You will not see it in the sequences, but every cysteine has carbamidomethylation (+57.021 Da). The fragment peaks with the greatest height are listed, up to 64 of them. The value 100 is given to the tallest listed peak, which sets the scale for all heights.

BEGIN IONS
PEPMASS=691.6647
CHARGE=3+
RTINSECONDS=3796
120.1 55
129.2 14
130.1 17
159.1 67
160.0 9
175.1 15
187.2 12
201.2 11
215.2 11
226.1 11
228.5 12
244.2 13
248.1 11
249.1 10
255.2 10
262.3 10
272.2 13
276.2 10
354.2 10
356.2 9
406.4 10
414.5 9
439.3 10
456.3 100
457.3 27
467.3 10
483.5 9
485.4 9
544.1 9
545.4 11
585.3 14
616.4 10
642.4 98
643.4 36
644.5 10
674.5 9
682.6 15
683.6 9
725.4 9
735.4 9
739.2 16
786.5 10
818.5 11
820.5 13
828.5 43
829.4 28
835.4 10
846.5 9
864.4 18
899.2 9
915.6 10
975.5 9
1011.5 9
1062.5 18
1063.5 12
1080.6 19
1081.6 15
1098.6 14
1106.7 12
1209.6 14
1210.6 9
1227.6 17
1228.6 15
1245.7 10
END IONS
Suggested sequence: ENQLLHEFSFWGEPSPR
Reliability: secure, 99%
Mods: none
Elemental formula: C95H133N25O28
Monoisotopic mass: 2071.9752 Da
Error: -1.4 ppm
Bonds covered: 12 of 16
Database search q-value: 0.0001
From protein: NIPSNAP domain-containing protein (A0A913XXR2)
Residues: 160-176
Taxon: Exaiptasia diaphana
Precursor neutral mass: 2071.972 Da
Stretches of unproven order: E1-N2, Q3-L4, L5-H6, P14-S15
Fragment ions: 120.1 (Imm-F), 159.1 (Imm-W), 175.1 (y1), 226.1 (b2-H2O), 244.2 (b2), 255.2 (y2-NH3), 272.2 (y2), 354.2 (b3-H2O), 439.3 (y4-NH3), 456.3 (y4), 457.3 (y4+i), 467.3 (b4-H2O), 485.4 (b4), 585.3 (y5), 642.4 (y6), 643.4 (y6+i), 735.4 (b6), 828.5 (y7), 829.4 (y7+i), 846.5 (b7-H2O), 864.4 (b7), 915.6 (y15²⁺), 975.5 (y8), 1011.5 (b8), 1062.5 (y9), 1063.5 (y9+i), 1080.6 (b9-H2O), 1081.6 (b9-H2O+i), 1098.6 (b9), 1209.6 (y10), 1210.6 (y10+i), 1227.6 (b10-H2O), 1228.6 (b10-H2O+i), 1245.7 (b10)

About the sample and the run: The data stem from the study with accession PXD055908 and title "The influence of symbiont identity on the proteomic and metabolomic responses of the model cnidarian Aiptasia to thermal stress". The specimen is from Exaiptasia diaphana. The peptides come from proteins digested with trypsin. The instrument in this experiment was Orbitrap Fusion Lumos; ions were fragmented by HCD. Fragment tolerance: 0.5 m/z.